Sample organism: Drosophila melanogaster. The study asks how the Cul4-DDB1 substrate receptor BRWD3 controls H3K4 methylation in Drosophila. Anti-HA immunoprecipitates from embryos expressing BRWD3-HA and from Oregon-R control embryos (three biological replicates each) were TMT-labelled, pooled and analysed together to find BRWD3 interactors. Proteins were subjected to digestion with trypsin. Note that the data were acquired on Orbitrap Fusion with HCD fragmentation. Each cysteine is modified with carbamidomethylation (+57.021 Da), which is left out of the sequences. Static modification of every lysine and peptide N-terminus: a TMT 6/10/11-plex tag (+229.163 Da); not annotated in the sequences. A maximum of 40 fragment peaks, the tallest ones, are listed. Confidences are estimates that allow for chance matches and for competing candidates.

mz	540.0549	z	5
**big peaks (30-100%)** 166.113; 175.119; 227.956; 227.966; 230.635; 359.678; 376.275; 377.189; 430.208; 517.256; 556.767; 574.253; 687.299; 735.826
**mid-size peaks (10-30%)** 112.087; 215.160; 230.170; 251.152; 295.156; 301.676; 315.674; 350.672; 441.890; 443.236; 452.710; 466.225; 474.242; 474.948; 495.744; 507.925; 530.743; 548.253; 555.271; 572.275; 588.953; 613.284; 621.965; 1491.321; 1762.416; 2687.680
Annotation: 175.119 -> y1 +R, 166.113 -> y2²⁺ +R, 230.635 -> y3²⁺ +E, 295.156 -> y4²⁺ +E, 359.678 -> y5²⁺ +E, 452.710 -> y7²⁺ +AD, 574.253 -> y9²⁺ +NE, 687.299 -> y11²⁺ +PE, 735.826 -> y12²⁺ +P, 613.284 -> y15³⁺ +NRP, 251.152 -> b2²⁺ +RD, 315.674 -> b3²⁺ +E, 430.208 -> b5²⁺ +ND, 377.189 -> b7³⁺ +NR, 441.890 -> b9³⁺ +PP, 474.242 -> b10³⁺ +P, 517.256 -> b11³⁺ +E, 555.271 -> b12³⁺ +N, 621.965 -> b14³⁺ +EA, 443.236 -> y3-NH3, 572.275 -> y4-NH3, 350.672 -> y5-H2O²⁺, 556.767 -> b7-NH3²⁺, 112.087 -> Imm-R-NH3, 230.170 -> tag ion
Putative IDs:
  RDENDNRPPPENEADEEERR - 0.99
Monoisotopic mass: 2695.2385 Da | Matched intensity: 71% | Backbone bonds with an ion: 16 of 19 | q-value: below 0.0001 | Neutral mass: 2695.238 Da | Residues whose order the peaks leave open: R1-D2, N4-D5, N6-R7